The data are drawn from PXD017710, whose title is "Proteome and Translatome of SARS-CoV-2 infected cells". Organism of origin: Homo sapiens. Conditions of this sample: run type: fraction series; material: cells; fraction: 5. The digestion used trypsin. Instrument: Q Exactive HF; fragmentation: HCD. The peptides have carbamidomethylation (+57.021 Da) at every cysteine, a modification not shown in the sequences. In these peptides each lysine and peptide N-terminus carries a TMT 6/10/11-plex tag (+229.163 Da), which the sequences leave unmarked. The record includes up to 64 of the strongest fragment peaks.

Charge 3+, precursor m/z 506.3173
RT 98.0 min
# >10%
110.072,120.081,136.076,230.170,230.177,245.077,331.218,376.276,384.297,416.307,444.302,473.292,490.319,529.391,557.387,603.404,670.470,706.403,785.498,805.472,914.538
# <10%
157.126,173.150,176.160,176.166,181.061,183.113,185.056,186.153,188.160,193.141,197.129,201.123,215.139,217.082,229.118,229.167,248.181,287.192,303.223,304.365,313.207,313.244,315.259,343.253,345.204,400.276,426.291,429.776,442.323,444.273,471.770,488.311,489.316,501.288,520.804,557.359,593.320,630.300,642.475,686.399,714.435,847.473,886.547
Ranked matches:
1. TLLIDELNK, 99%
Modified residues: only the fixed ones | Explained intensity: 68% | Backbone bonds with an ion: 8 of 8 | Observed mass: 1515.930 Da | Residues the ladder does not order: none
Assignments:
m/z 201.123: int. ID-CO
m/z 217.082: int. DE-CO
m/z 229.118: int. ID
m/z 230.170: intact tag
m/z 245.077: int. DE
m/z 303.223: a1
m/z 331.218: b1
m/z 376.276: y1
m/z 416.307: a2
m/z 426.291: b2-H2O
m/z 444.302: b2
m/z 473.292: y2-NH3
m/z 490.319: y2
m/z 529.391: a3
m/z 557.387: b3
m/z 603.404: y3
m/z 642.475: a4
m/z 670.470: b4
m/z 714.435: y4-H2O
m/z 785.498: b5
m/z 847.473: y5
m/z 886.547: a6
m/z 914.538: b6